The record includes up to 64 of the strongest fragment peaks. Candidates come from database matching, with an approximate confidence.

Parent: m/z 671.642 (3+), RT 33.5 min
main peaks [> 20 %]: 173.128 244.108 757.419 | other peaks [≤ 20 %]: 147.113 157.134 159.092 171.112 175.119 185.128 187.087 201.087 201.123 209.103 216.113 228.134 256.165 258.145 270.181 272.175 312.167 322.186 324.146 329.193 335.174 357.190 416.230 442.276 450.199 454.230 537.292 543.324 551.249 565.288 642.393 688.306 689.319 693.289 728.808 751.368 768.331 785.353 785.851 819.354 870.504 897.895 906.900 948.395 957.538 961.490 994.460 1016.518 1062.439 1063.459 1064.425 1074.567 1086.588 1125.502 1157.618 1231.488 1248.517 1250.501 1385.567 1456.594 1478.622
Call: TVGWIAHWNEMHTDGMK
Estimated probability: 0.90
Lower-ranked matches: TVGWIAHWNEMHSEGMK (0.05)
Another sequence also explains some of the peaks.
Calculated mass: 2011.9033 Da
Cleavages seen: 14 of 16
Precursor neutral mass: 2011.904 Da
Residues the ladder does not order: T1-V2, G15-M16
Peaks accounted for for the first candidate:
m/z 147.11: y1
m/z 157.13: IA-CO internal
m/z 159.09: W immonium
m/z 173.13: a2
m/z 185.13: IA internal
m/z 201.12: b2
m/z 209.10: AH internal
m/z 216.11: GW-CO internal
m/z 244.11: GW internal
m/z 258.15: b3
m/z 322.19: IAH internal
m/z 324.15: HW internal
m/z 335.17: y3
m/z 357.19: GWI internal
m/z 450.20: y4
m/z 551.25: y5
m/z 688.31: y6
m/z 693.29: y11^2
m/z 728.81: y12^2
m/z 785.35: y13^2
m/z 785.85: y13^2 iso1
m/z 819.35: y7
m/z 897.90: y15-H2O^2
m/z 906.90: y15^2
m/z 948.40: y8
m/z 1062.44: y9
m/z 1231.49: y10-NH3
m/z 1248.52: y10
m/z 1385.57: y11
m/z 1456.59: y12

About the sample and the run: The origin of the sample is Salmonella enterica subsp. enterica serovar Cerro. Pull-down of proteins from Salmonella enterica serovar Cerro 87 lysate using biotinylated DNA probes with or without phosphorothioate (PT) modification. The design compares proteins bound to the PT-modified probe (B12) with those bound to the non-PT probe (B34), which has the same sequence. Experimental condition: strain: Cerro 87; material: cell lysate pull-down; medium: LB; treatment: PT-modified DNA probe B12 pull-down. Digestion of the proteins employed trypsin. The instrument was Q Exactive.